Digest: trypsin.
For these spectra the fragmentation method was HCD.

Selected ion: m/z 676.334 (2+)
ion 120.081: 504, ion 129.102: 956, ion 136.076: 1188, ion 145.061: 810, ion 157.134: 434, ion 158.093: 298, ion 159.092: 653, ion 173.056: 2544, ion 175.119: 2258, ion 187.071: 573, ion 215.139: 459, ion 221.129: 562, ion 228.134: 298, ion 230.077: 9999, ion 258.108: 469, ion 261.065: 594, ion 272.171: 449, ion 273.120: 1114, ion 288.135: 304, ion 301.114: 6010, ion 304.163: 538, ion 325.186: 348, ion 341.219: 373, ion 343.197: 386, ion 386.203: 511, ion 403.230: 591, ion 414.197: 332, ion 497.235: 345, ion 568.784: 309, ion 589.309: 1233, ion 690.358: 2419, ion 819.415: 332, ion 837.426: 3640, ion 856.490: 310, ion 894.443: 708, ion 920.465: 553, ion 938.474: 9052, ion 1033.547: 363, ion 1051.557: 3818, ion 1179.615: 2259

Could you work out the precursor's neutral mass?
1350.653 Da [(m/z − 1.00728) × 2].

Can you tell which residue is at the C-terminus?
Arginine, R.

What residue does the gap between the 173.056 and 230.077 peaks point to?
The peaks are 57.021 apart, matching glycine (G) with residue mass 57.021.

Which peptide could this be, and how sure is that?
{"[Carbamyl]-EGAITFTWVER": "99%"}

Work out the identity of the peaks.
| m/z | ion |
|---|---|
| 120.08 | F immonium |
| 145.06 | a1 |
| 158.09 | y1-NH3 |
| 159.09 | W immonium |
| 173.06 | b1 |
| 175.12 | y1 |
| 215.14 | IT internal |
| 230.08 | b2 |
| 273.12 | a3 |
| 288.14 | TW internal |
| 301.11 | b3 |
| 304.16 | y2 |
| 343.20 | GAIT internal |
| 386.20 | y3-NH3 |
| 403.23 | y3 |
| 414.20 | b4 |
| 497.24 | b5-H2O |
| 589.31 | y4 |
| 690.36 | y5 |
| 819.42 | y6-H2O |
| 837.43 | y6 |
| 920.47 | y7-H2O |
| 938.47 | y7 |
| 1033.55 | y8-H2O |
| 1051.56 | y8 |
| 1179.62 | y10 |

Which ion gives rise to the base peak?
The peak at m/z 230.077 is the ion b2, which here means the first 2 residues (EG), charge 1+.

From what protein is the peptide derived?
Signal transducer and activator of transcription 1-alpha/beta (STAT1, P42224), residues 609 to 619.

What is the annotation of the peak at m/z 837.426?
The peak at m/z 837.426 comes from y6, that is, the last 6 residues (FTWVER), charge 1+.

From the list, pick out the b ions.
b1, b2, b3 and b4.